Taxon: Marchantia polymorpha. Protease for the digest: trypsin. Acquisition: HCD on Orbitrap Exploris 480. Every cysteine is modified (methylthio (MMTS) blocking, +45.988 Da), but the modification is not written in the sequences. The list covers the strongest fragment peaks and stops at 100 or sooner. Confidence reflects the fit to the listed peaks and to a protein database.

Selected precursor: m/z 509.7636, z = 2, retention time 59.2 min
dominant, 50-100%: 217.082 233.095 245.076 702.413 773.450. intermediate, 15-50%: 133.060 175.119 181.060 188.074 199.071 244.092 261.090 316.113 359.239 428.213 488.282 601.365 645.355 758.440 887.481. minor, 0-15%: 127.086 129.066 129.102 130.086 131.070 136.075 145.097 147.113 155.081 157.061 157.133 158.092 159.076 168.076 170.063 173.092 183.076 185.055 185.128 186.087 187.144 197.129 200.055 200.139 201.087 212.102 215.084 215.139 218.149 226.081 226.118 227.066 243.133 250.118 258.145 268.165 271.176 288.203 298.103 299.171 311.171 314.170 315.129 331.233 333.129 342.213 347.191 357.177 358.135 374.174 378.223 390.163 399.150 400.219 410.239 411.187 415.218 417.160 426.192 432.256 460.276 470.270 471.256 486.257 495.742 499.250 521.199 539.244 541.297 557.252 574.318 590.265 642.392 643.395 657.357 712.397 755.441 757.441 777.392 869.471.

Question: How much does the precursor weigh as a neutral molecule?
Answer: In daltons, 1017.513, from (m/z − 1.00728) × 2.

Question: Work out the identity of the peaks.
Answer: 129.102 is y1-H2O; 130.086 is y1-NH3; 147.113 is y1; 200.139 is y2-H2O; 218.149 is y2; 233.095 is a2; 261.090 is b2; 299.171 is int LAN; 314.170 is int ELA; 315.129 is int ANE; 331.233 is y3; 357.177 is int NEL; 374.174 is b3; 428.213 is int ELAN; 460.276 is y4; 574.318 is y5; 645.355 is y6; 758.440 is y7; 869.471 is y8-H2O; 887.481 is y8

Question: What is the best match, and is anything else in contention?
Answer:
1) MELANELAK, very high, 99%
Probable second peptide in the scan: DEATLEAIR, charge 2, m/z 509.26; its peaks: 175.119 is y1; 245.076 is b2; 288.203 is y2; 316.113 is b3; 359.239 is y3; 417.160 is b4; 488.282 is y4; 601.365 is y5; 702.413 is y6; 773.450 is y7